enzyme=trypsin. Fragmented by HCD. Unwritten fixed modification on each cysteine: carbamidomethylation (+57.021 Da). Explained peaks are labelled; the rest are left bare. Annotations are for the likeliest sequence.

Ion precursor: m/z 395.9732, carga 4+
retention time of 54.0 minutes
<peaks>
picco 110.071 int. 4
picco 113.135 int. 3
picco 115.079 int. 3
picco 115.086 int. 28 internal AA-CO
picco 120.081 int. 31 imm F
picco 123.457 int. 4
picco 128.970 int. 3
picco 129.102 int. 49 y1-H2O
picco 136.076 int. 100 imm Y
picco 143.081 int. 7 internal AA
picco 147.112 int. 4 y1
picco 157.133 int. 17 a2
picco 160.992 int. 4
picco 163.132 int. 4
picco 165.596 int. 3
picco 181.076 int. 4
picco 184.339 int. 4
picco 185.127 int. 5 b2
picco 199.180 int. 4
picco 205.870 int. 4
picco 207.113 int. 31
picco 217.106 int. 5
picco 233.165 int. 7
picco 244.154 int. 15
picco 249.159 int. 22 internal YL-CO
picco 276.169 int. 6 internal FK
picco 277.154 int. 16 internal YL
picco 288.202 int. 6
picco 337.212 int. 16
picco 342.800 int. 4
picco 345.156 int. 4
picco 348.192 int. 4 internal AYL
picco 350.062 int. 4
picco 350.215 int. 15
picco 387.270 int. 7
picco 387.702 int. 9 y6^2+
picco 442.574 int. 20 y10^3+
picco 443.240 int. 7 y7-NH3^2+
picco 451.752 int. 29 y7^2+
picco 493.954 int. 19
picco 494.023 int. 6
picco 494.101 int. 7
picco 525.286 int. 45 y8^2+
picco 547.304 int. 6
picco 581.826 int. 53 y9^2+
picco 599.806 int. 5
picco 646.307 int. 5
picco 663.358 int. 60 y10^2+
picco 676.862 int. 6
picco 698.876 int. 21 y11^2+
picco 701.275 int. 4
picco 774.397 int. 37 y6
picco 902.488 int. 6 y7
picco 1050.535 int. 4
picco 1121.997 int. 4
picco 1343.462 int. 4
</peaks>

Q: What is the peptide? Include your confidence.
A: IAAYLFKGNNRWK
Probability correct: 99%

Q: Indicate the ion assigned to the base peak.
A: The ion observed at m/z 136.076 is imm Y. It represents the immonium ion of tyrosine.

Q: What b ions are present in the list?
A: b2.